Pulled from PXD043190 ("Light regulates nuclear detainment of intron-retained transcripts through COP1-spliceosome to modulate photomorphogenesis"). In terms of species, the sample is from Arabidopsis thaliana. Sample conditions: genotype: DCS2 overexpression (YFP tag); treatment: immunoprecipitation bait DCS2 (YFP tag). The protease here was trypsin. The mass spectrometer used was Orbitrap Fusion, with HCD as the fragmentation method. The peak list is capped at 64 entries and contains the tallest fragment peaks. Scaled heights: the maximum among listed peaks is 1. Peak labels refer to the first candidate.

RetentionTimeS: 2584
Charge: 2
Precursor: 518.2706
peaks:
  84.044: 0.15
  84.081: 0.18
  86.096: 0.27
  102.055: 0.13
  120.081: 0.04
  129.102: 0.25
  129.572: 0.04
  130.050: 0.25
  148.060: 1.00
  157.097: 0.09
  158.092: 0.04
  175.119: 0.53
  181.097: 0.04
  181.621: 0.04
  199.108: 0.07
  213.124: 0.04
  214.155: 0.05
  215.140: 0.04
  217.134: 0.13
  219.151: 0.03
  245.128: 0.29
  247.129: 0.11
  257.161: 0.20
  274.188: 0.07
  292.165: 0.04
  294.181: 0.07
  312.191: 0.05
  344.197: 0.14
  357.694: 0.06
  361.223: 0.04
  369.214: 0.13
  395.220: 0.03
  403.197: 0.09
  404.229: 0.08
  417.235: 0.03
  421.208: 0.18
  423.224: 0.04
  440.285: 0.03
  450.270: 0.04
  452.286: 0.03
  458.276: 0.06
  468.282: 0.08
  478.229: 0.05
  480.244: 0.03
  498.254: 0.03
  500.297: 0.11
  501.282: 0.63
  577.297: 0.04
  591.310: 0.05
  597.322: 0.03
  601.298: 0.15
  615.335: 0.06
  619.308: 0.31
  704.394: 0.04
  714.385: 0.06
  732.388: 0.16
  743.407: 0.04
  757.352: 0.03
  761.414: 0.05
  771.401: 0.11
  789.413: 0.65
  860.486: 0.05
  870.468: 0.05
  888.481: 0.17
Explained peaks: 148.060: y1 +E; 247.129: y2 +V; 417.235: y4 +IG; 615.335: y6 +PT; 292.165: b2 +KY; 421.208: b3 +E; 619.308: b5 +PT; 732.388: b6 +I; 789.413: b7 +G; 888.481: b8 +V; 130.050: y1-H2O; 597.322: y6-H2O; 403.197: b3-H2O; 601.298: b5-H2O; 714.385: b6-H2O; 357.694: b6-H2O(2+); 771.401: b7-H2O; 870.468: b8-H2O; 591.310: a5; 704.394: a6; 761.414: a7; 860.486: a8; 129.102: int. GV-CO; 157.097: int. GV; 181.097: int. PT-H2O; 199.108: int. PT; 215.140: int. TI; 294.181: int. PTI-H2O; 312.191: int. PTI; 369.214: int. PTIG; 468.282: int. PTIGV; 84.044: immonium E-H2O; 84.081: immonium K-NH3; 86.096: immonium L/I; 102.055: immonium E
Matches:
  KYEPTIGVE: 99%
Modified residues: none | Elemental formula: C47H74N10O16 | Calculated monoisotopic mass: 1034.5284 Da | Share of listed intensity explained: 64% | Observed mass: 1034.527 Da | Peptide ends: one end was not made by the enzyme | Order not shown by the fragments: K1-Y2, P4-T5